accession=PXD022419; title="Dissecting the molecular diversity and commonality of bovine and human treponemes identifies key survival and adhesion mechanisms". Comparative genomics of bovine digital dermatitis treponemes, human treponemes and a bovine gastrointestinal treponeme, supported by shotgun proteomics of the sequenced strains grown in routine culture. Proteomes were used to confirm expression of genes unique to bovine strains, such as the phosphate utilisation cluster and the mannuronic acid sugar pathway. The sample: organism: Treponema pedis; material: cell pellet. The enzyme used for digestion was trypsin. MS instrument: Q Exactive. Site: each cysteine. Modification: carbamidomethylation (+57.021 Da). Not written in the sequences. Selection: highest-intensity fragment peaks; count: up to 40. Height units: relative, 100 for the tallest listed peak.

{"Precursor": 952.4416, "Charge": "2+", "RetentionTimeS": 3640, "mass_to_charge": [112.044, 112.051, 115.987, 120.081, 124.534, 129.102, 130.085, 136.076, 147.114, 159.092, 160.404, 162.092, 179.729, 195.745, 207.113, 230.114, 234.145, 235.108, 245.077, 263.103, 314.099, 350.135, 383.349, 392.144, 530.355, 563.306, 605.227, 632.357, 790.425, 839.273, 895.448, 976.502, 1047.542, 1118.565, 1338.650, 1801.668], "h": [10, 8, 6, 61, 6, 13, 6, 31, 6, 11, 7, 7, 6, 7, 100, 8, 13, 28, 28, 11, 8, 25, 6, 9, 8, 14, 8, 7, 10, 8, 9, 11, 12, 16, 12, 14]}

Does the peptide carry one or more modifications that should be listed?
No modification to report.

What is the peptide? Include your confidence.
{"SFDESGYAAWNLSELSK": "confident"}

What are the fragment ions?
147.114 = y1 | 234.145 = y2 | 563.306 = y5 | 790.425 = y7 | 976.502 = y8 | 1047.542 = y9 | 1118.565 = y10 | 1338.650 = y12 | 235.108 = b2 | 350.135 = b3 | 129.102 = y1-H2O | 130.085 = y1-NH3 | 605.227 = b6-H2O | 207.113 = a2 | 245.077 = internal DE | 263.103 = internal FD | 392.144 = internal FDE | 120.081 = immonium F | 136.076 = immonium Y | 159.092 = immonium W

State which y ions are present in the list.
y1, y2, y5, y7, y8, y9, y10 and y12.

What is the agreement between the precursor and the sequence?
By calculation the m/z is 952.4391, which means an error of +2.7 ppm.

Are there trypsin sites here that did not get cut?
None were missed.

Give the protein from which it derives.
Signal peptidase I (TPE_0976, S5ZLL5, Treponema pedis), residues 288 to 304.